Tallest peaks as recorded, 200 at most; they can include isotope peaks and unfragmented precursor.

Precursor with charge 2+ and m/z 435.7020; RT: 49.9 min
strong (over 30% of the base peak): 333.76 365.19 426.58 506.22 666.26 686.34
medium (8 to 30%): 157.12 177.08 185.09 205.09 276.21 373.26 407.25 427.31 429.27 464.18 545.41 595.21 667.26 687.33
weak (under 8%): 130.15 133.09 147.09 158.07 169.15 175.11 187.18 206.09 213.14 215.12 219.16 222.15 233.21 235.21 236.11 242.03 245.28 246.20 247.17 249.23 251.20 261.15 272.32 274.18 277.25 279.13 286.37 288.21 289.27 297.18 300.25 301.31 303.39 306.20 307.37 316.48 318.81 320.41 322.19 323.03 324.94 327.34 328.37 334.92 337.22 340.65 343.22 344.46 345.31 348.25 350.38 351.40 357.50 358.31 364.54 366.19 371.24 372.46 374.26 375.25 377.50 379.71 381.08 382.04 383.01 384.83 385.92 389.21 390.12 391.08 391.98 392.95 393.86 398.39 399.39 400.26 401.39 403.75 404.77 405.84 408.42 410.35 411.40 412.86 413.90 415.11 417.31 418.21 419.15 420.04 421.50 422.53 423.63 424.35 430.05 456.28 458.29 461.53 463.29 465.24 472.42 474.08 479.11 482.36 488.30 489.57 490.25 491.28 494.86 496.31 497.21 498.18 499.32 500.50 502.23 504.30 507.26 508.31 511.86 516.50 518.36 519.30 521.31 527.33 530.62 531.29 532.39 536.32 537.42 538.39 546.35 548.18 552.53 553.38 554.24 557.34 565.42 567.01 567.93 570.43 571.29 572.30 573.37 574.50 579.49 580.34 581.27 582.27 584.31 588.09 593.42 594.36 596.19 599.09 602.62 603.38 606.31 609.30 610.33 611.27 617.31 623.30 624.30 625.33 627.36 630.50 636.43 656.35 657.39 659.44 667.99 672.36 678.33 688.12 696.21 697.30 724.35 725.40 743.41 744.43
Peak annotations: [(157.12, "y1-H2O"), (175.11, "y1"), (177.08, "a2"), (205.09, "b2"), (276.21, "y2"), (333.76, "y5^2"), (365.19, "b3"), (366.19, "b3 M+1"), (407.25, "y3"), (408.42, "y3 M+1"), (426.58, "prec-H2O^2"), (464.18, "b4"), (506.22, "y4"), (507.26, "y4 M+1"), (595.21, "b5"), (596.19, "b5 M+1"), (666.26, "y5"), (667.26, "y5 M+1"), (696.21, "b6"), (697.30, "b6 M+1")]
Assignment: GFC(cam)VMTR
Est. probability: 98%
Mods: carbamidomethylation on C3; Molecular formula: C36H59N11O10S2; Mass error: +0.8 ppm; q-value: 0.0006

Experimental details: The biological material was derived from Magallana gigas. The sample: material: gill mitochondria; extract: phosphoprotein-enriched mitochondrial proteins. The proteins had been digested by trypsin. Ion dissociation was performed by CID. Fragment m/z values are accurate only to about 0.5.